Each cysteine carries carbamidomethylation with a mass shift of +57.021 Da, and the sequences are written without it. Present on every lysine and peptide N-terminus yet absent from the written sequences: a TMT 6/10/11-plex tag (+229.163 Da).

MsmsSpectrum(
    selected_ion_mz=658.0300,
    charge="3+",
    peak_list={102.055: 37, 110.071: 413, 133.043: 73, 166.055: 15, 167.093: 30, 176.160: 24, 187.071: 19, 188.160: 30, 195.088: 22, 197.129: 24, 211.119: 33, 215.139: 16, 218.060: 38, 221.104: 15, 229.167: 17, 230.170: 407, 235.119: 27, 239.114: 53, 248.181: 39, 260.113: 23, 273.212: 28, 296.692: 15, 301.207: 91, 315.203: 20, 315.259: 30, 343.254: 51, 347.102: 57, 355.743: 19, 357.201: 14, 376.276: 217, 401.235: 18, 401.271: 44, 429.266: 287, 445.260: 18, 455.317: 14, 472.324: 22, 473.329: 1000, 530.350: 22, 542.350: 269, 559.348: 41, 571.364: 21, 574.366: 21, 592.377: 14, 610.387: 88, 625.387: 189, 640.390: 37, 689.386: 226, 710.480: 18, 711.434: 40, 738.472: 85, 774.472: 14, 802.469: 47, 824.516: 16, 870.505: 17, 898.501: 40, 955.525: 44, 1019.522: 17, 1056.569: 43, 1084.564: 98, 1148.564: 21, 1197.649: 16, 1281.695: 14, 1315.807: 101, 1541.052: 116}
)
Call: AQIM(ox)LCGEITHPK 99%
Molecular formula: C80[13C]8H148N20[15N]2O24S2
Monoisotopic mass: 1971.0687 Da
Share of listed intensity explained: 83%
Bonds covered: 11 of 12
Protein match: SPATS2-like protein (SPATS2L, Q9NUQ6)
Protein positions: 346-358
Protein's organism: Homo sapiens
Measured neutral mass: 1971.068 Da
Order taken from the database: C6-G7
Ions assigned:
- imm E, 102.055
- imm H, 110.071
- imm C(cam), 133.043
- GE internal, 187.071
- IT-H2O internal, 197.129
- TH-CO internal, 211.119
- IT internal, 215.139
- CG internal, 218.060
- TH-H2O internal, 221.104
- whole tag, 230.170
- HP internal, 235.119
- TH internal, 239.114
- a1, 273.212
- b1, 301.207
- CGE internal, 347.102
- y1, 376.276
- a2, 401.271
- b2, 429.266
- y2-H2O, 455.317
- y2, 473.329
- b3, 542.350
- y3-H2O, 592.377
- y3, 610.387
- b4-CH4SO, 625.387
- b4, 689.386
- y4, 711.434
- b5-CH4SO, 738.472
- a5, 774.472
- b5, 802.469
- y5, 824.516
- b6-CH4SO, 898.501
- b7-CH4SO, 955.525
- b7, 1019.522
- b8-CH4SO, 1084.564
- b8, 1148.564
- b9-CH4SO, 1197.649

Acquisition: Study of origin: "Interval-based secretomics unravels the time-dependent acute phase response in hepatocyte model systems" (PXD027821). This sample is of Homo sapiens origin. Experimental condition: material: secretome (cell culture supernatant). Peptides were generated by digestion with trypsin. The mass spectrometer was Q Exactive.